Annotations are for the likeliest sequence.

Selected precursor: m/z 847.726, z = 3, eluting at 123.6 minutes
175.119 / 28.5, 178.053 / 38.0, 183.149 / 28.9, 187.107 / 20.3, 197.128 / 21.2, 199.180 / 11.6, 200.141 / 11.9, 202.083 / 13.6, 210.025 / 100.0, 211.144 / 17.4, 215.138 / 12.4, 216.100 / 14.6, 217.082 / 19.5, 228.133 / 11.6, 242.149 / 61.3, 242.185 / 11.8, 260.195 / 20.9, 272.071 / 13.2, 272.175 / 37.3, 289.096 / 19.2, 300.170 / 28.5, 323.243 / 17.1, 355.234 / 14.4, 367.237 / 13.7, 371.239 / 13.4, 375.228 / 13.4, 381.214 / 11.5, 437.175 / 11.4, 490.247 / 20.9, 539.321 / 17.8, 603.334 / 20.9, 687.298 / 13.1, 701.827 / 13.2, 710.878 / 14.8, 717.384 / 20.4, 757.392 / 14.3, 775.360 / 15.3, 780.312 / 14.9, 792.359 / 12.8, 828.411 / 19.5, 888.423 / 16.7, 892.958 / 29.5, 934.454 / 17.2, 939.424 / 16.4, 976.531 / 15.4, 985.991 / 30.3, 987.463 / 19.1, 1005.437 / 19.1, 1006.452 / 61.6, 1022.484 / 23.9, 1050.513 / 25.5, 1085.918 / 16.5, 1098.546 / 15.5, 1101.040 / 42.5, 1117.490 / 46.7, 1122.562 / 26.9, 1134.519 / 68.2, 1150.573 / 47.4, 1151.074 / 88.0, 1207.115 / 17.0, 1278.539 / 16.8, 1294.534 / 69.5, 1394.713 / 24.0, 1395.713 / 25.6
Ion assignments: 1294.53 is y(10)+; 1134.52 is y(9)+; 1006.45 is y(8)+; 242.15 is b(3)+; 1117.49 is y(9)-NH3+; 260.20 is y(2)+; 490.25 is y(4)+; 603.33 is y(5)+; 717.38 is y(6)+; 828.41 is y(7)-H2O+; 539.32 is b(6)-H2O+; 355.23 is b(4)+; 375.23 is y(3)+; 242.19 is y(2)-H2O+
Candidate sequences: {"AGLLTTADYNNLC(+57.02)QC(+57.02)ENLDDIK": "probable"}
Modified residues: carbamidomethylation on C13 and carbamidomethylation on C15; Formula: C105H169N29O40S2; Intensity explained: 29%; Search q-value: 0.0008

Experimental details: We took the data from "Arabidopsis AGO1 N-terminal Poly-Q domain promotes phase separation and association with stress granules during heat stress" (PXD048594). The sample analysed here came from Arabidopsis thaliana. Protease used: trypsin. The instrument used was Q Exactive Plus.